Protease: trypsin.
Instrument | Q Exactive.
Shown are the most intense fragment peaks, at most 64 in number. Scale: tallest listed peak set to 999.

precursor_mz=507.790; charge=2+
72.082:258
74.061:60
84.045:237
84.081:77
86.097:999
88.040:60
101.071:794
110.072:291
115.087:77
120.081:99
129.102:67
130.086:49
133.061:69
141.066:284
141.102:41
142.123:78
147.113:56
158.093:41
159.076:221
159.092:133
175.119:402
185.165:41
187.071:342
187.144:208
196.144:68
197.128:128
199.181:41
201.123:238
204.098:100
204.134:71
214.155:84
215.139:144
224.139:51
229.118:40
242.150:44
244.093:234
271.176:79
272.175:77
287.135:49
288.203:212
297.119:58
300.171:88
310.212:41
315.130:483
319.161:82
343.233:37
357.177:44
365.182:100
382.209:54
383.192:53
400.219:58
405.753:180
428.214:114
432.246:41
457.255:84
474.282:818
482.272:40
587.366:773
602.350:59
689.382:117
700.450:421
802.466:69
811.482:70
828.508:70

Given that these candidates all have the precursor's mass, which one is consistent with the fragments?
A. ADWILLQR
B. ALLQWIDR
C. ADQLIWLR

Option C. Series b and y, matched ions: 3 for A, 1 for B and 9 for C.

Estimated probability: 0.99
Assignments: 86.097 is imm L/I, 474.282 is y3, 101.071 is imm Q, 587.366 is y4, 315.130 is b3, 700.450 is y5, 175.119 is y1, 187.071 is b2, 84.045 is imm Q-NH3, 244.093 is internal DQ, 159.076 is a2, 288.203 is y2, 159.092 is imm W, 428.214 is b4, 300.171 is internal IW, 214.155 is internal QL-CO, 457.255 is y3-NH3, 271.176 is y2-NH3, 272.175 is internal IW-CO, 828.508 is y6, 811.482 is y6-NH3, 88.040 is imm D, 297.119 is b3-H2O, 400.219 is a4, 287.135 is a3, 357.177 is internal DQL, 242.150 is internal QL, 158.093 is y1-NH3